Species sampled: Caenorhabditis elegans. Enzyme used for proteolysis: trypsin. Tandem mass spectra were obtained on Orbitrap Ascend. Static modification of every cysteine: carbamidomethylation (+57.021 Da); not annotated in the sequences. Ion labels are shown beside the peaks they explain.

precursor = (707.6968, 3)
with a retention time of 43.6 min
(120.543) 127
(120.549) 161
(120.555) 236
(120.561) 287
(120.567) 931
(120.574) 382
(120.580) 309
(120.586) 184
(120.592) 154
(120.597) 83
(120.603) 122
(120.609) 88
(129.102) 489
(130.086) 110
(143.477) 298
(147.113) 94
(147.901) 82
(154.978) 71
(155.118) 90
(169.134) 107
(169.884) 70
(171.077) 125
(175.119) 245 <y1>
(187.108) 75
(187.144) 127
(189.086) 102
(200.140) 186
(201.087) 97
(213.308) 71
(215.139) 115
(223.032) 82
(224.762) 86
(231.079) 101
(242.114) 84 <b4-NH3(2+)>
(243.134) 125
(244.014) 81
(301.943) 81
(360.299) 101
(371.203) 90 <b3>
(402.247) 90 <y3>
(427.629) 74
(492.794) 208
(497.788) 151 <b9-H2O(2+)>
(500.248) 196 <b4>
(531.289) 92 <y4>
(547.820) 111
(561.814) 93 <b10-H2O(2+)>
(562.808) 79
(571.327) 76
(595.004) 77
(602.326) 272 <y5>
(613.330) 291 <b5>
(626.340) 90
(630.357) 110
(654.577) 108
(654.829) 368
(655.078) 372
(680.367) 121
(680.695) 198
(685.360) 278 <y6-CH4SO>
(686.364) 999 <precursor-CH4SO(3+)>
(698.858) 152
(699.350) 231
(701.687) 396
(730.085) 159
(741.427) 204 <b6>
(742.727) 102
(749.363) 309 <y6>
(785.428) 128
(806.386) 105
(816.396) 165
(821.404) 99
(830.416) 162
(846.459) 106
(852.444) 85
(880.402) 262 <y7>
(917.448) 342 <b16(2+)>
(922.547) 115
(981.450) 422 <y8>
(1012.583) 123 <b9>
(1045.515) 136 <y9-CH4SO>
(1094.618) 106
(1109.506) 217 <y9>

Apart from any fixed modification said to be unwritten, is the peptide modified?
Yes, modified as follows: oxidation on M13.

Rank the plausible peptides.
RVDELKGTLQTMM[Oxidation]AENIR (98%)

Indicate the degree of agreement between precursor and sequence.
Using the theoretical m/z of 707.6979, one obtains an error of -1.5 ppm.

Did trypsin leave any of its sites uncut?
2 (after R1 and K6).

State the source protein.
Chromosome condensation protein dpy-27 (dpy-27, P48996), residues 528 to 545.

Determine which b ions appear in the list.
b3, b4, b5, b6, b9 and b16.